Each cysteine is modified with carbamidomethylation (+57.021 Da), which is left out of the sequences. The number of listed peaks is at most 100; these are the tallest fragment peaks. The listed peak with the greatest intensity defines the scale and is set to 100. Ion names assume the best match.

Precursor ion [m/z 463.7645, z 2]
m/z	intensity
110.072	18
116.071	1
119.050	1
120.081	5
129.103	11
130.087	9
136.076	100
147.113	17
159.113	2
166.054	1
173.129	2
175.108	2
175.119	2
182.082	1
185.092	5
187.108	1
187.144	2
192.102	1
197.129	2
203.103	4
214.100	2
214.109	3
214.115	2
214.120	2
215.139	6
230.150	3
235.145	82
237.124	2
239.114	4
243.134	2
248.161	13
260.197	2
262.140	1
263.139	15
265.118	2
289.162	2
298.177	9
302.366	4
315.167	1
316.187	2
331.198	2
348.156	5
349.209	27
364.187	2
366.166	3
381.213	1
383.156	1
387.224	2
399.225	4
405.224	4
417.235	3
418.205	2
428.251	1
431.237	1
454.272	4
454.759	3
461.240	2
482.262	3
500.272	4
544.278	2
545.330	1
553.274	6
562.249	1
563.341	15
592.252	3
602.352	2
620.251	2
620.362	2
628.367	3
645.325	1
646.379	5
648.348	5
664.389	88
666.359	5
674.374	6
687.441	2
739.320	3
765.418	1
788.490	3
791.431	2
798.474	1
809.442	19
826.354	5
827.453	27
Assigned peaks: 147.113 -> y(1); 248.161 -> y(2); 349.209 -> y(3); 563.341 -> y(5); 664.389 -> y(6); 827.453 -> y(7); 263.139 -> b(2); 364.187 -> b(3); 129.103 -> y(1)-18; 130.087 -> y(1)-17; 230.150 -> y(2)-18; 331.198 -> y(3)-18; 545.330 -> y(5)-18; 646.379 -> y(6)-18; 809.442 -> y(7)-18; 405.224 -> y(7)-18^2+; 235.145 -> a(2); 454.759 -> prec-18^2+; 175.108 -> internal TT-28; 185.092 -> internal TT-18; 187.144 -> internal TI-28; 197.129 -> internal TI-18; 203.103 -> internal TT; 215.139 -> internal TI; 237.124 -> internal YT-28; 265.118 -> internal YT; 298.177 -> internal TTI-18; 316.187 -> internal TTI; 348.156 -> internal YTT-18; 366.166 -> internal YTT; 417.235 -> internal TTIT; 136.076 -> imm(Y)
Likeliest peptide: VYTTITTK, secure, 99%
Intensity explained: 77%
Cleavages seen: 6 of 7
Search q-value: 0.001

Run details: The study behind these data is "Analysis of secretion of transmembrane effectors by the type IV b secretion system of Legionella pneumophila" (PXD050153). In terms of species, the sample is from Legionella pneumophila. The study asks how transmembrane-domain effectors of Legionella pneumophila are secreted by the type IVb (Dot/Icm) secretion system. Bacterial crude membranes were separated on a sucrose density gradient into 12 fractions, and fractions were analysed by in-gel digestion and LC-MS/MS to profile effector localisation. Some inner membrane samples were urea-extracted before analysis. The peptides come from proteins digested with trypsin. Data were collected with HCD fragmentation on Q Exactive.